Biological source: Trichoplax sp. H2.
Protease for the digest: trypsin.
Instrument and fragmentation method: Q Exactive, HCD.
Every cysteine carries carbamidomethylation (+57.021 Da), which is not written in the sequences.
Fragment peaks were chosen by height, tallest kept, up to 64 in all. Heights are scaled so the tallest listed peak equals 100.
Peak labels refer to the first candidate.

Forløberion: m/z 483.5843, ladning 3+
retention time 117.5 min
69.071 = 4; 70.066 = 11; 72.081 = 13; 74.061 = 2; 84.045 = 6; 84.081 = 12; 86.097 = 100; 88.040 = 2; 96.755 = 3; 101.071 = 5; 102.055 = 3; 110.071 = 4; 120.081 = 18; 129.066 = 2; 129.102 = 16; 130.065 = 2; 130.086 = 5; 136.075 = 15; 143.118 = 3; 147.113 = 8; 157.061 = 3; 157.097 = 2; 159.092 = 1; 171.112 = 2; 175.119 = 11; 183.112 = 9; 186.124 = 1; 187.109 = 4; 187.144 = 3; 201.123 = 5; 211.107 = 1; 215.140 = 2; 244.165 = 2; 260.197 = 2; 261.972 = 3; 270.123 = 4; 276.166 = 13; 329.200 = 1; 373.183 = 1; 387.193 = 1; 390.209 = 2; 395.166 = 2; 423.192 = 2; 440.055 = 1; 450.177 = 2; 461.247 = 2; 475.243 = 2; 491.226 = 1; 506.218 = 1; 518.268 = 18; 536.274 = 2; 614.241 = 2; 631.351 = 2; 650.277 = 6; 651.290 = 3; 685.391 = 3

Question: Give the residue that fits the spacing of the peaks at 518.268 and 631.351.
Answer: Spacing 113.083 -> leucine or isoleucine (L/I), residue mass 113.084.

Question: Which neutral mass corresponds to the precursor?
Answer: 1447.731 Da, calculated as (m/z − 1.00728) × 3.

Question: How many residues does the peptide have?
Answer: It has 12 residues.

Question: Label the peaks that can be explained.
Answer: [(175.12, "y1"), (390.21, "y3"), (461.25, "y4"), (518.27, "y5"), (631.35, "y6"), (395.17, "b3"), (373.18, "y3-NH3"), (491.23, "b4-NH3"), (101.07, "a1"), (129.07, "internal GA"), (143.12, "internal IG-CO"), (171.11, "internal IG"), (84.05, "Imm-E-H2O"), (86.10, "Imm-L/I"), (102.06, "Imm-E"), (110.07, "Imm-H"), (120.08, "Imm-F"), (136.08, "Imm-Y")]

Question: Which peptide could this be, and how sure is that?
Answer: QEHIYFIGAQSR (high)